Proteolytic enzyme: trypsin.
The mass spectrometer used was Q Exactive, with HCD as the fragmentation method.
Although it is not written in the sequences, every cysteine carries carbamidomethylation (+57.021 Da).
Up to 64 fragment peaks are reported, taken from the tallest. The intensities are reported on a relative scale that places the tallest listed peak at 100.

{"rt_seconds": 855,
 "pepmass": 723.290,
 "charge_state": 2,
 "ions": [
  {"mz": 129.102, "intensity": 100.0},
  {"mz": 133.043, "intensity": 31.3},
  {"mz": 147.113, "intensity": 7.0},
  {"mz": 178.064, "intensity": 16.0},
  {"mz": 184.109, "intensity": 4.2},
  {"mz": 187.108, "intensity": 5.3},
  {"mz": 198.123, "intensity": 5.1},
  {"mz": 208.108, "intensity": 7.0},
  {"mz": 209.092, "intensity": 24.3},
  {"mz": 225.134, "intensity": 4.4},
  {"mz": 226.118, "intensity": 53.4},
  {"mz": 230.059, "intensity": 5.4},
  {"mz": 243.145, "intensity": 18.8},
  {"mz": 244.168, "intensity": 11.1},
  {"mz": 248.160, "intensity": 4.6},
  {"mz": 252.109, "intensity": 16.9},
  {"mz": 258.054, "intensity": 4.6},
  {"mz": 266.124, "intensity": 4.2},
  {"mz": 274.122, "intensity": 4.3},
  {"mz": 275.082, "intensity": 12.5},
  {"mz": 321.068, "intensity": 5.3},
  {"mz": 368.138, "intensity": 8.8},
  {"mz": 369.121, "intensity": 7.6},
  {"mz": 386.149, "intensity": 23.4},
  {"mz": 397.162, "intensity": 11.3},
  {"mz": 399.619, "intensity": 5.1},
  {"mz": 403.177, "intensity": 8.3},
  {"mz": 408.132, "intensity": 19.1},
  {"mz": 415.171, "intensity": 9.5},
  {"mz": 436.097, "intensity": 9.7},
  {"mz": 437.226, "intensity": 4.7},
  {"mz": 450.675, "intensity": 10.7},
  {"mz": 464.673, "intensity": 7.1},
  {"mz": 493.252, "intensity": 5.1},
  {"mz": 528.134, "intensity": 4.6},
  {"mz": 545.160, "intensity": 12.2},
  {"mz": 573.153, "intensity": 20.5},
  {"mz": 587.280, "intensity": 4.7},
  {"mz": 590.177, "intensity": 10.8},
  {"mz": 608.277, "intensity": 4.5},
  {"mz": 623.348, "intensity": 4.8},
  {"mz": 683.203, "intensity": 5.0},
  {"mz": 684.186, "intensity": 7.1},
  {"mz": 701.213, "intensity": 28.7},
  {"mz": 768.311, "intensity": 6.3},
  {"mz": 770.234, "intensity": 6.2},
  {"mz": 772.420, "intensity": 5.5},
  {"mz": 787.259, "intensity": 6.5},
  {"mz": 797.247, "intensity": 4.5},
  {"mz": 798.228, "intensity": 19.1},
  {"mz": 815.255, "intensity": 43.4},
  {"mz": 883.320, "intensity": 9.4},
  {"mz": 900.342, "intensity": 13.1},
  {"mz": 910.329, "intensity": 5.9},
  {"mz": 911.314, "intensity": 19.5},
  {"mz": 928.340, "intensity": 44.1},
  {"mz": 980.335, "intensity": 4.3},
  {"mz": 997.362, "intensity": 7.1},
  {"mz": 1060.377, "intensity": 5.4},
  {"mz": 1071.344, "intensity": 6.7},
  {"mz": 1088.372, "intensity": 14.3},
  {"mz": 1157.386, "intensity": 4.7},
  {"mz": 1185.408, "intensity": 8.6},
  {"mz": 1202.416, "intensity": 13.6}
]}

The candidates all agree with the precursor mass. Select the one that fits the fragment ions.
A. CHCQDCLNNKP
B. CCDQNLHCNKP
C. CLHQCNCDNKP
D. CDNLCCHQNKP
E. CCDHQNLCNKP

Option E, CCDHQNLCNKP. Counting the matched b and y ions gives 4 for A, 7 for B, 4 for C, 3 for D and 11 for E.

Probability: 0.99
Assigned peaks:
a1	133.04
y2	244.17
b2	321.07
b6-NH3++	399.62
internal CNK	403.18
b6++	408.13
b3	436.10
b7++	464.67
internal HQNL	493.25
a4	545.16
b4	573.15
b5-H2O	683.20
b5-NH3	684.19
b5	701.21
a6	787.26
b6-H2O	797.25
b6-NH3	798.23
b6	815.26
a7	900.34
b7-H2O	910.33
b7-NH3	911.31
b7	928.34
a8	1060.38
b8-NH3	1071.34
b8	1088.37
b9	1202.42